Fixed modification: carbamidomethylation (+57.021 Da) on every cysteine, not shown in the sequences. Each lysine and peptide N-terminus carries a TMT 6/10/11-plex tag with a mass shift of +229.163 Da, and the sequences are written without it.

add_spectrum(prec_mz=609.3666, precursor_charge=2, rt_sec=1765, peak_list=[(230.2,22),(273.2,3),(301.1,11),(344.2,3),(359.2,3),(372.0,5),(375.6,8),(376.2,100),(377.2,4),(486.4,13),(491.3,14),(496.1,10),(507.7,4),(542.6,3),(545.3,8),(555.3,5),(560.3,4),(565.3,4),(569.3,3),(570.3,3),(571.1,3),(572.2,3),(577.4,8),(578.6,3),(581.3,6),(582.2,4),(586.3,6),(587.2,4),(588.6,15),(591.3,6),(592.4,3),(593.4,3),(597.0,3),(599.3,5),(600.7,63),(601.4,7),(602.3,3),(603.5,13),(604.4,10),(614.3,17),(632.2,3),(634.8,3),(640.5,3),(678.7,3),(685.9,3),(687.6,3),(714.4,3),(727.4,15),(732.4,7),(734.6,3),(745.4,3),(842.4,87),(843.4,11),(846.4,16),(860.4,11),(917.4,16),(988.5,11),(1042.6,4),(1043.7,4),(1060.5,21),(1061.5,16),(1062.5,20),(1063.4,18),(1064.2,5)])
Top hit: AANQLDK
Confidence in the match: almost certain
Precursor mass error: +0.4 ppm | Share of listed intensity explained: 56% | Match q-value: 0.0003 | Source protein: Protein MTSS 2 (MTSS2, Q765P7) | Position in protein: 117-123 | Measured neutral mass: 1216.719 Da
Annotated peaks: {"a1+": 273.2, "b1+": 301.1, "a2+": 344.2, "y1-NH3+": 359.2, "y1+": 376.2, "y1+ isotope": 377.2, "b3+": 486.4, "y2+": 491.3, "precursor-H2O++": 600.7, "y3+": 604.4, "b4+": 614.3, "y4-H2O+": 714.4, "b5+": 727.4, "y4+": 732.4, "b6+": 842.4, "b6+ isotope": 843.4, "y5+": 846.4, "y6+": 917.4}

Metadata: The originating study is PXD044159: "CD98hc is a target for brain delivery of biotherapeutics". The sample under study is from Homo sapiens. Digestion enzyme: trypsin. The spectra come from Orbitrap Fusion, and fragmentation was by CID. Low-resolution MS/MS; allow 0.5 m/z on fragment masses.